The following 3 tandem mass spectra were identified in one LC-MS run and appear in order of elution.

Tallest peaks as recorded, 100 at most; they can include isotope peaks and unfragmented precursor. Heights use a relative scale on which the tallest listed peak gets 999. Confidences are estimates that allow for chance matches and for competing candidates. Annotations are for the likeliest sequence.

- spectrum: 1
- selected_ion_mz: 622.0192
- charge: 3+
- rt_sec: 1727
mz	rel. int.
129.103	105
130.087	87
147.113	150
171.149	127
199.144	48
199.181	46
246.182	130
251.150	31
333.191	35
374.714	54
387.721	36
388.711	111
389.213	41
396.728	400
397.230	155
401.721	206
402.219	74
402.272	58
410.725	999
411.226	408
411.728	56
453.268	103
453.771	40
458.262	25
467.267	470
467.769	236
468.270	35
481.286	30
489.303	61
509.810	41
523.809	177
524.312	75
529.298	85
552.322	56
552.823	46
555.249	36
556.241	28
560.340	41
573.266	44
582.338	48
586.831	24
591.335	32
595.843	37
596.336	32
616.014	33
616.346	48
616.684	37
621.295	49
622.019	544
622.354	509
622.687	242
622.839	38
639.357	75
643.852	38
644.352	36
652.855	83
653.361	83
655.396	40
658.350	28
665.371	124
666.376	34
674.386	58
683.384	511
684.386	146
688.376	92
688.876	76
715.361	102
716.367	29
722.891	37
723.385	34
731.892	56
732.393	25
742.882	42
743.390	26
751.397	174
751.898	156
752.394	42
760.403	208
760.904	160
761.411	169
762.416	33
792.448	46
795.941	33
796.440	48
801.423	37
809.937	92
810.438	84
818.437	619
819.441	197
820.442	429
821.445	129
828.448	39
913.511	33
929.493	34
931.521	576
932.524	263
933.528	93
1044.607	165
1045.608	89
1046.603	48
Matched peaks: 129.103 = y1-H2O; 130.087 = y1-NH3; 147.113 = y1; 171.149 = int. VV-CO; 199.144 = int. VV; 246.182 = y2; 251.150 = int. HL; 333.191 = b6-H2O++; 401.721 = b7-H2O++; 402.219 = b7-H2O++ 13C; 402.272 = y4; 410.725 = b7++; 411.226 = b7++ 13C; 411.728 = b7++ 13C2; 458.262 = b8-H2O++; 467.267 = b8++; 467.769 = b8++ 13C; 468.270 = b8++ 13C2; 481.286 = b4; 489.303 = y5; 523.809 = b9++; 524.312 = b9++ 13C; 552.322 = b10++; 552.823 = b10++ 13C; 560.340 = y6; 582.338 = b5; 586.831 = b11-H2O++; 591.335 = y12++; 616.014 = parent-H2O+++; 616.346 = parent-NH3+++; 616.684 = parent-NH3+++ 13C; 622.019 = parent+++; 622.354 = parent+++ 13C; 622.687 = parent+++ 13C2; 643.852 = b12-H2O++; 644.352 = b12-H2O++ 13C; 652.855 = b12++; 653.361 = b12++ 13C; 655.396 = a6; 665.371 = b6-H2O; 666.376 = b6-H2O 13C; 674.386 = y7; 683.384 = b6; 684.386 = b6 13C; 688.376 = b13++; 688.876 = b13++ 13C; 722.891 = b14-H2O++; 723.385 = b14-H2O++ 13C; 731.892 = b14++; 732.393 = b14++ 13C; 751.397 = b15-H2O++; 751.898 = b15-H2O++ 13C; 752.394 = b15-H2O++ 13C2; 760.403 = b15++; 760.904 = b15++ 13C; 761.411 = b15++ 13C2; 792.448 = a7; 809.937 = b16++; 810.438 = b16++ 13C; 818.437 = y9; 819.441 = y9 13C; 820.442 = b7; 821.445 = b7 13C; 913.511 = y10-H2O; 931.521 = y10; 932.524 = parent++; 1044.607 = y11; 1045.608 = y11 13C; 1046.603 = y11 13C2
Candidates:
* RPNITTHLLGSNASGVVK | 99%
Modified residues: none
Intensity explained: 84%

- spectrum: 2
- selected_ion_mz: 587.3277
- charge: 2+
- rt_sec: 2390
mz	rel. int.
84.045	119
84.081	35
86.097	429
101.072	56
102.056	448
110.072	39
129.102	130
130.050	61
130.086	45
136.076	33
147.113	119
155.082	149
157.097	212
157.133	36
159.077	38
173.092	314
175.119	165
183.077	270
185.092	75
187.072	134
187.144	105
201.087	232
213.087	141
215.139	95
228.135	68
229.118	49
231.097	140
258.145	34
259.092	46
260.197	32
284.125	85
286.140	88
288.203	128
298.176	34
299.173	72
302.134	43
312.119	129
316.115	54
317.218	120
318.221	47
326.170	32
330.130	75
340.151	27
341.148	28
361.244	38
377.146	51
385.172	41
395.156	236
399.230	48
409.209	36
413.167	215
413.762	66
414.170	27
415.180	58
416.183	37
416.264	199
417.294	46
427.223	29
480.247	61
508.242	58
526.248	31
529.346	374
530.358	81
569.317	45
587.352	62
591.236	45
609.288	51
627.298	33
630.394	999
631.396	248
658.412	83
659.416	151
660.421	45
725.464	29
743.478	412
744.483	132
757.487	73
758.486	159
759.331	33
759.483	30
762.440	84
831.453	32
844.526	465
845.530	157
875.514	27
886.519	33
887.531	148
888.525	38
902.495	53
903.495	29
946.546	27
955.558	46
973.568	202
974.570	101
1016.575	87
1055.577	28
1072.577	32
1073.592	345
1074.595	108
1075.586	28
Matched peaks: 84.045 = imm(E-H2O); 86.097 = imm(L/I); 101.072 = imm(Q); 102.056 = a1; 173.092 = a2; 175.119 = y1; 183.077 = b2-H2O; 187.144 = int. TL-CO; 201.087 = b2; 213.087 = int. ET-H2O; 215.139 = int. TL; 231.097 = int. ET; 288.203 = y2; 302.134 = a3; 312.119 = b3-H2O; 330.130 = b3; 413.167 = b4-H2O; 413.762 = y7-H2O++; 414.170 = b4-H2O 13C; 416.264 = y3; 526.248 = b5-H2O; 529.346 = y4; 530.358 = y4 13C; 627.298 = b6-H2O; 630.394 = y5; 631.396 = y5 13C; 725.464 = y6-H2O; 743.478 = y6; 744.483 = y6 13C; 844.526 = y7; 845.530 = y7 13C; 955.558 = y8-H2O; 973.568 = y8; 974.570 = y8 13C
Candidates:
* EAETLTLQLR | 99%
Modified residues: none
Intensity explained: 60%
Apparently also in the isolation window: VGEEVEIVGIK, charge 2, m/z 586.33; its peaks: 147.113 = y1; 157.097 = b2; 260.197 = y2; 286.140 = b3; 317.218 = y3; 415.180 = b4; 658.412 = y6; 757.487 = y7; 886.519 = y8; 1072.577 = y10

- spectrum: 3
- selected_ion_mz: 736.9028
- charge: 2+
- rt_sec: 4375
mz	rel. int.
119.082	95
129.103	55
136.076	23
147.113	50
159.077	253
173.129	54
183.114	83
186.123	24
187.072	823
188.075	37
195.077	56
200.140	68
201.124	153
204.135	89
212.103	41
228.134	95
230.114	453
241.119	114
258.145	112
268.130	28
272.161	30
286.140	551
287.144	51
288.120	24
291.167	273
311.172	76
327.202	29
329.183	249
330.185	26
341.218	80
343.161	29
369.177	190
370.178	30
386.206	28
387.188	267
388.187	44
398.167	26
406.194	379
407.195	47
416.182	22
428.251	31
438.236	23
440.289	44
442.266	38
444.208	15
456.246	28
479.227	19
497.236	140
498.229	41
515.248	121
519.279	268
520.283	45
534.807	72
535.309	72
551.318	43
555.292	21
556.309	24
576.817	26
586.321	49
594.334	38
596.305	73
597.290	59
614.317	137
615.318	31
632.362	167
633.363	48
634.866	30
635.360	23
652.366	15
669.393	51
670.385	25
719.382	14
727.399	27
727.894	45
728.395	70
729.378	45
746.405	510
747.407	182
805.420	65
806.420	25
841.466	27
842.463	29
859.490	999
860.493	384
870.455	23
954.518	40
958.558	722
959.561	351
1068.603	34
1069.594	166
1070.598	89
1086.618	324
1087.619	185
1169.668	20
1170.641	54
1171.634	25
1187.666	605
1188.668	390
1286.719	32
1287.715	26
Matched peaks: 129.103 = y1-H2O; 147.113 = y1; 159.077 = a2; 173.129 = int. VT-CO; 183.114 = int. VT-H2O; 186.123 = y2-H2O; 187.072 = b2; 188.075 = b2 13C; 200.140 = int. QV-CO; 201.124 = int. VT; 204.135 = y2; 212.103 = int. TQ-H2O; 228.134 = int. QV; 230.114 = int. TQ; 258.145 = a3; 268.130 = b3-H2O; 272.161 = int. AVT; 286.140 = b3; 287.144 = b3 13C; 291.167 = y3; 311.172 = int. VTQ-H2O; 327.202 = int. VIN; 329.183 = int. VTQ; 330.185 = int. VTQ 13C; 341.218 = int. QVI; 369.177 = b4-H2O; 370.178 = b4-H2O 13C; 387.188 = b4; 388.187 = y4-H2O; 406.194 = y4; 407.195 = y4 13C; 428.251 = int. VTQV; 440.289 = int. VINL; 442.266 = int. TQVI; 456.246 = int. NLLD; 497.236 = b5-H2O; 515.248 = b5; 519.279 = y5; 520.283 = y5 13C; 534.807 = y10-H2O++; 535.309 = y10-H2O++ 13C; 586.321 = a6; 594.334 = y11++; 596.305 = b6-H2O; 597.290 = b6-NH3; 614.317 = b6; 615.318 = b6 13C; 632.362 = y6; 633.363 = y6 13C; 634.866 = y12-H2O++; 635.360 = y12-H2O++ 13C; 670.385 = y13-H2O++; 727.399 = b7; 727.894 = parent-H2O++; 728.395 = parent-NH3++; 729.378 = y7-NH3; 746.405 = y7; 747.407 = y7 13C; 842.463 = y8-NH3; 859.490 = y8; 860.493 = y8 13C; 954.518 = b9; 958.558 = y9; 959.561 = y9 13C; 1068.603 = y10-H2O; 1069.594 = y10-NH3; 1070.598 = y10-NH3 13C; 1086.618 = y10; 1087.619 = y10 13C; 1170.641 = y11-NH3; 1171.634 = y11-NH3 13C; 1187.666 = y11; 1188.668 = y11 13C
Candidates:
* DAVTQVINLLDSGK | 99%
Modified residues: none
Intensity explained: 93%

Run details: organism=Photorhabdus laumondii. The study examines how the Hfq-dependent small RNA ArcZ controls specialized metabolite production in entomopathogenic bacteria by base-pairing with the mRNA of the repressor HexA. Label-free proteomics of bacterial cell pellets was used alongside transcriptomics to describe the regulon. Digestion was done with trypsin. These spectra were measured on Q Exactive.